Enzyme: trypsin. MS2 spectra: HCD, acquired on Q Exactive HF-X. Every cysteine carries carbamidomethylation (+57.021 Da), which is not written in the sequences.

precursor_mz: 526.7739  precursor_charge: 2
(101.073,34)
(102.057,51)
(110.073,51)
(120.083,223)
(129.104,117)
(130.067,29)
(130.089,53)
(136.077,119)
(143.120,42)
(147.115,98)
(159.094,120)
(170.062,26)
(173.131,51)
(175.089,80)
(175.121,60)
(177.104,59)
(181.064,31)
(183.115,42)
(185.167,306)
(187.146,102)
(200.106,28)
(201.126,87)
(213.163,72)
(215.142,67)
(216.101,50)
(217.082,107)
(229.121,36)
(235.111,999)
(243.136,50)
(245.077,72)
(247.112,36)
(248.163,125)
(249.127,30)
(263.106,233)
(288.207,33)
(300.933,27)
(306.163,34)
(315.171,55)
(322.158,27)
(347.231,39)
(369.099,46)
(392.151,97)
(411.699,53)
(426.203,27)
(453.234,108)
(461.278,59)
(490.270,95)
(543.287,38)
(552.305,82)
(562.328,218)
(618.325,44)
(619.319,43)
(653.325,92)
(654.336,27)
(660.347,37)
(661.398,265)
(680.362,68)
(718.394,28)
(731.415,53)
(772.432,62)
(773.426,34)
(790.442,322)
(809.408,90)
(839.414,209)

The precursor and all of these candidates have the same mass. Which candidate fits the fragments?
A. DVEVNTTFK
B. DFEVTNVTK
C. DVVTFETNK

Answer: B, DFEVTNVTK.

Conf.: 0.99
What each peak is: {"235.111": "a2", "790.442": "y7", "661.398": "y6", "263.106": "b2", "120.083": "immonium F", "562.328": "y5", "248.163": "y2", "129.104": "y1-H2O", "147.115": "y1", "392.151": "b3", "201.126": "int VT", "772.432": "y7-H2O", "461.278": "y4", "315.171": "int VTN", "130.089": "y1-NH3", "173.131": "int VT-CO", "102.057": "immonium E", "216.101": "int TN", "183.115": "int VT-H2O", "347.231": "y3", "229.121": "int EV"}